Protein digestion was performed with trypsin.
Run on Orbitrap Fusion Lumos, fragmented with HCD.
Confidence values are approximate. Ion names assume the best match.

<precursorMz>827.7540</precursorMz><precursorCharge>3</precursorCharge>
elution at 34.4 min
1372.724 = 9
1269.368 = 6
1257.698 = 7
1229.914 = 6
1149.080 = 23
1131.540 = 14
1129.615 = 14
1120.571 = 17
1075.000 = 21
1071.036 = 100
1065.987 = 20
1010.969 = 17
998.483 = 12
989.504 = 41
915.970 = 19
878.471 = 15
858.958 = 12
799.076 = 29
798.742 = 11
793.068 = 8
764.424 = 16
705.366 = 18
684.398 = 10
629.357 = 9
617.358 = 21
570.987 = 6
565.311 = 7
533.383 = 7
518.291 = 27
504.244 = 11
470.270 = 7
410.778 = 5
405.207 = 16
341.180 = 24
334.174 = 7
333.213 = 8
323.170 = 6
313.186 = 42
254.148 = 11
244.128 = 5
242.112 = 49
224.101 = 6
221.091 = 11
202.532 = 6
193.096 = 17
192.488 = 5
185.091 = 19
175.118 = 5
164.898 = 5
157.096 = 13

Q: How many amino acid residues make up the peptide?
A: 22 residues long.

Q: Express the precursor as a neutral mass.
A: 2480.240 Da. Working: subtract the proton mass 1.00728 from the m/z, then multiply by 3.

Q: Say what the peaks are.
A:
y_3 +SVK: 333.21
y_4 +H: 470.27
y_6 +TL: 684.40
y_10: 1129.62
y_10(2+): 565.31
y_11(2+) +K: 629.36
y_12 +D: 1372.72
y_16(2+): 915.97
y_17(2+) +F: 989.50
y_18(2+) +Y: 1071.04
y_19(2+) +V: 1120.57
y_20(2+) +G: 1149.08
y_21(3+) +P: 798.74
b_2 +SP: 185.09
b_3 +G: 242.11
b_4 +V: 341.18
b_5 +Y: 504.24
b_3-H2O: 224.10
b_4-H2O: 323.17
a_2: 157.10
a_4: 313.19
int(DK): 244.13
int(PGV): 254.15
y_21(3+) M+1: 799.08

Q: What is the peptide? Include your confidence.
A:
* SPGVYFDETIDKSTEKTLHSVK [near certain]